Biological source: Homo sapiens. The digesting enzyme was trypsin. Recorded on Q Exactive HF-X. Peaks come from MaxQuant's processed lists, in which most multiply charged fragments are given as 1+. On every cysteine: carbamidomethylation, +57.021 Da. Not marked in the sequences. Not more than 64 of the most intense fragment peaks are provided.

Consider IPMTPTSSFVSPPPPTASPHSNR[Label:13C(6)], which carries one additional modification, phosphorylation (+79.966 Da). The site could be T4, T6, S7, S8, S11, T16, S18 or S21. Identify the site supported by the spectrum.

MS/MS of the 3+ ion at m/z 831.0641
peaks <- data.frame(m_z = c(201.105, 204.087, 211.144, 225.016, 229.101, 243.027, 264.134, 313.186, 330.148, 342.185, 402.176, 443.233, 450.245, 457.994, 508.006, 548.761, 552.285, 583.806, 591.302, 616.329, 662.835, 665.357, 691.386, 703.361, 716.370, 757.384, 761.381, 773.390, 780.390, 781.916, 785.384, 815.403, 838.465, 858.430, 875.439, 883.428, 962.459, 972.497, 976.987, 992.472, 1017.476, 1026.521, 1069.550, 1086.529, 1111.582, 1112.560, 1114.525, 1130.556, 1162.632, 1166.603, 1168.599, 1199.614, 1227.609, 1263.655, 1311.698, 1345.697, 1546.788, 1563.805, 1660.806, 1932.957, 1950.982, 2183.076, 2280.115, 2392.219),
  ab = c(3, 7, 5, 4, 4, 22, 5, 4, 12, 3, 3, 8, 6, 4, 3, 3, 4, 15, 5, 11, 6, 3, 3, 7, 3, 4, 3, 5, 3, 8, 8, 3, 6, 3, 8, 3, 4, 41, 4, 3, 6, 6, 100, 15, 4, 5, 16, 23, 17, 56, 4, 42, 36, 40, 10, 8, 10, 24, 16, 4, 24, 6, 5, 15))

The site that agrees with b8 at 815.403 and b9 at 962.459 is S11 and not S8. S11, not S7, is consistent with b8 at 815.403 and b9 at 962.459. Ion(s) b8 at 815.403 and b9 at 962.459: match for S11, no match for T6. The residue carrying it is S11: IPMTPTSSFVS[Phospho]PPPPTASPHSNR[Label:13C(6)].

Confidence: 0.98
Assigned peaks:
201.105 internal-PM-CO
211.144 b2
229.101 internal-PM
330.148 internal-PMT
342.185 b3
443.233 b4
583.806 y11++
616.329 y5
703.361 y6
716.370 y14-H3PO4++
815.403 b8
875.439 y8
962.459 b9
972.497 y9
1026.521 y20-H3PO4++
1069.550 y10
1130.556 b11-H3PO4
1166.603 y11
1227.609 b12-H3PO4
1263.655 y12
1950.982 y19-H3PO4
2183.076 y21-H3PO4
2280.115 y22-H3PO4